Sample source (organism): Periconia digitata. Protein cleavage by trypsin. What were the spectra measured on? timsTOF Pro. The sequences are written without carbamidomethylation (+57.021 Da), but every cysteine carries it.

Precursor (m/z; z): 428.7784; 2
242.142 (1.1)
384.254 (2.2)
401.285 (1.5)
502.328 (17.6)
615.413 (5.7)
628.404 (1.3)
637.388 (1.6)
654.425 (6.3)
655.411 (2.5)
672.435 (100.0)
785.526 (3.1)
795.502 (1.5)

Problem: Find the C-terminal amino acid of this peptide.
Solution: Arginine (R)

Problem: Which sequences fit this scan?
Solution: AIGLTIIR (prob. 99%)

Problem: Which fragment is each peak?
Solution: 384.25 is y3-NH3 | 401.29 is y3 | 502.33 is y4 | 615.41 is y5 | 654.43 is y6-H2O | 655.41 is y6-NH3 | 672.44 is y6 | 785.53 is y7

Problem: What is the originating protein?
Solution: Sm protein B (PDIGIT_LOCUS15001, A0A9W4UVP5), residues 75 to 82.